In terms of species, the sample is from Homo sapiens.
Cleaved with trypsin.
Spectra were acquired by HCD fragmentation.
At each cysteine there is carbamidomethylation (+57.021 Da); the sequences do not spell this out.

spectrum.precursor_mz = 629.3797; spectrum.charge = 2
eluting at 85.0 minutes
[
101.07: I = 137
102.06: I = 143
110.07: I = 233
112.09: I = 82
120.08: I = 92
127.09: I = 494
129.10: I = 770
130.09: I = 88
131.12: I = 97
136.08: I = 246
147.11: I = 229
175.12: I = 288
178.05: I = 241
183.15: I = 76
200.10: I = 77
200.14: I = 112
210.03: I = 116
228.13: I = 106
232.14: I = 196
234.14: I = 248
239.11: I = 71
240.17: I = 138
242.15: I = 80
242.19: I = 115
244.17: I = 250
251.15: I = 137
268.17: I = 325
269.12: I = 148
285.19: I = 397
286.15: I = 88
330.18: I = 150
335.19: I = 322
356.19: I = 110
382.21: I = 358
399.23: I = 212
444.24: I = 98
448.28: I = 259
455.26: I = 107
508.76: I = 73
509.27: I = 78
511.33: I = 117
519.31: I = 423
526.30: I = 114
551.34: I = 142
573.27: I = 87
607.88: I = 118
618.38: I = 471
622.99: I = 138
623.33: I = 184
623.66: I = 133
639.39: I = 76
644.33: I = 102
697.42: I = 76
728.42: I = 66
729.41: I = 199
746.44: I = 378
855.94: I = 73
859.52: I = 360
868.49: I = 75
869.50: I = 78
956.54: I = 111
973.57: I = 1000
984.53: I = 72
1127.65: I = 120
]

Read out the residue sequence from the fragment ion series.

The precursor ion at m/z 629.3797 carries charge 2+, so its neutral mass is 1256.745 Da.

The y-ion series, read from the C-terminus, with a start of 19.018 (water plus a proton):
y1 147.11: +128.09 = K
y2 234.14: +87.03 = S
y3 335.19: +101.05 = T
y4 448.28: +113.09 = L/I
y5 519.31: +71.03 = A
y6 618.38: +99.07 = V
y7 746.44: +128.06 = Q
y8 859.52: +113.08 = L/I
y9 973.57: +114.05 = N
Intact peptide (MH+) less the final y ion: 284.18 = possibly K + R (order not shown)

The b series goes from the N-terminus, and its starting value is a proton (1.007):
b2 285.19: +284.18 = possibly K + R (order not shown)
b3 399.23: +114.04 = N

What the steps support is <284.18>NLQVALTSK; they leave the rest open. L stands for leucine or isoleucine, which have the same mass.

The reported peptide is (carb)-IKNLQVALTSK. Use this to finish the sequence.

284.18 Da is (carb)-IK, whose residues add up to 284.185.
Whole peptide: calculated 1256.745 Da, measured 1256.745.

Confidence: 98%
Annotation: 101.07 imm(Q) | 129.10 a1 | 130.09 y1-NH3 | 147.11 y1 | 200.14 internal NL-CO | 228.13 internal NL | 234.14 y2 | 242.15 internal LQ | 268.17 b2-NH3 | 285.19 b2 | 335.19 y3 | 356.19 internal NLQ | 382.21 b3-NH3 | 399.23 b3 | 448.28 y4 | 455.26 internal NLQV | 519.31 y5 | 551.34 y10²⁺ | 618.38 y6 | 728.42 y7-H2O | 729.41 y7-NH3 | 746.44 y7 | 859.52 y8 | 956.54 y9-NH3 | 973.57 y9